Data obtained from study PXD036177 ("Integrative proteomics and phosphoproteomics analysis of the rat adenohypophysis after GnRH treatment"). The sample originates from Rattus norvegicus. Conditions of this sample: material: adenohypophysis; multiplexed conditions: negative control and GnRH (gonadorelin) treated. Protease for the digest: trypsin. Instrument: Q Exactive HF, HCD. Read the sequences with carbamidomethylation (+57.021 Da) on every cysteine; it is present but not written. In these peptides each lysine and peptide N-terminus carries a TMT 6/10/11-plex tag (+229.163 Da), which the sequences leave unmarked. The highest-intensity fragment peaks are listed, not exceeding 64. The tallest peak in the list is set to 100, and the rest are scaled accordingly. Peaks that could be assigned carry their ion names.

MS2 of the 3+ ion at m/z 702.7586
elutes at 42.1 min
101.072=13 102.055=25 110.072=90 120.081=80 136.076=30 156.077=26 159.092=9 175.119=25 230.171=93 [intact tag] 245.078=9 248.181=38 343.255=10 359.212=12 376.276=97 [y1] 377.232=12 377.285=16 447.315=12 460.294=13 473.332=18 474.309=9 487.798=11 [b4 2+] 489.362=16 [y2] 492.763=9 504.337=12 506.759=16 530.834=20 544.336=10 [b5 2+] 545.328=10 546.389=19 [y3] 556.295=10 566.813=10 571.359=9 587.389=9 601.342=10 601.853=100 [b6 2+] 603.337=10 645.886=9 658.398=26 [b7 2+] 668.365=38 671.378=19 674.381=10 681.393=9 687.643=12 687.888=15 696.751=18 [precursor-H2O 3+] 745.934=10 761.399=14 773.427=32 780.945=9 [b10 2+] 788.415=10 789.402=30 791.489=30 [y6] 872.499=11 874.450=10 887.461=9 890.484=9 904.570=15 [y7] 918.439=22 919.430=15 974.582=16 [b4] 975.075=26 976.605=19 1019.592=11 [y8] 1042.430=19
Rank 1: KLNCLDISGTGLK, 99%
Mods: only the fixed ones; Precursor mass error: +2.5 ppm; Intensity explained: 34%; Bonds covered: 7 of 12; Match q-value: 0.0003; From protein: Leucine-rich repeat-containing protein 42 (Lrrc42, Q4KM95); Residues whose order the peaks leave open: K1-C4, S8-T10